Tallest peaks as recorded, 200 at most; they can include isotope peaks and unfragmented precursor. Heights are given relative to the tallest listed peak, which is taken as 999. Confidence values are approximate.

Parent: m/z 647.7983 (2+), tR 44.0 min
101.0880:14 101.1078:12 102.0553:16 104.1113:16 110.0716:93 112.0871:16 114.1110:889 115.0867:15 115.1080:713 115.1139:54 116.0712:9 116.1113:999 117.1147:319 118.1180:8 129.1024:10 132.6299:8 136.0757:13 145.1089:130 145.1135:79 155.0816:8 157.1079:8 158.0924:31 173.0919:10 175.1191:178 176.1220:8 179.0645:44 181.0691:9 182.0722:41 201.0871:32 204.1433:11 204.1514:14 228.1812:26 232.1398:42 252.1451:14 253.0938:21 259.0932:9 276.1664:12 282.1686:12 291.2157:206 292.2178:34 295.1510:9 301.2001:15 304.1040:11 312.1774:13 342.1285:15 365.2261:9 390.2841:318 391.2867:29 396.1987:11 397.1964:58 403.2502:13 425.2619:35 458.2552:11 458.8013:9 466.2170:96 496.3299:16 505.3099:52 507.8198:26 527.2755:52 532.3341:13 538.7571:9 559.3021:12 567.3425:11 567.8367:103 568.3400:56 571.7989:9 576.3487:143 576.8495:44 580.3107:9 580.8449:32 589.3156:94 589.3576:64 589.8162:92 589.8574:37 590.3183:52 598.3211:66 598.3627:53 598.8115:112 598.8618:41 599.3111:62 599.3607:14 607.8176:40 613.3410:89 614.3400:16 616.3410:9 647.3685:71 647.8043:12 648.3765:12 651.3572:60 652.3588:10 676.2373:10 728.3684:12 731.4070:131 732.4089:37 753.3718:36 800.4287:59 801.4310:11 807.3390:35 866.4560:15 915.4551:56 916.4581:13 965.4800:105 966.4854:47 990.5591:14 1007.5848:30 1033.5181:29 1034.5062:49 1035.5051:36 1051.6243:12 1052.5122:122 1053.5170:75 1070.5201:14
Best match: [+144.1021]-HDS[+79.9663]PEDVK[+144.1021] [99%]
Modified residues: an iTRAQ 4-plex tag on the N-terminus, phosphorylation on S3 and an iTRAQ 4-plex tag on K8 | Precursor error: -2.0 ppm | Cleavages seen: 6 of 7 | Source protein: Stress-induced-phosphoprotein 1 (Stip1, Q60864) | Taxon: Mus musculus | Order not shown by the fragments: P4-E5
Interpreted peaks:
102.0553 immonium E
110.0716 immonium H
114.1110 reporter
115.1080 reporter
115.1139 reporter
116.1113 reporter
117.1147 reporter
118.1180 reporter isotope
145.1089 tag ion
282.1686 b1
291.2157 y1
292.2178 y1 isotope
342.1285 internal PED
390.2841 y2
391.2867 y2 isotope
397.1964 b2
466.2170 b3-H3PO4
505.3099 y3
598.8115 p-H3PO4++
599.3111 p-H3PO4++ isotope
616.3410 y4-H2O
647.8043 p++
731.4070 y5
732.4089 y5 isotope
800.4287 y6-H3PO4
801.4310 y6-H3PO4 isotope
807.3390 b6-H3PO4
915.4551 y7-H3PO4
916.4581 y7-H3PO4 isotope

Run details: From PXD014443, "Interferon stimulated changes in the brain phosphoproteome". Taxon: Mus musculus. Enzyme: trypsin. Note that the instrument was Q Exactive.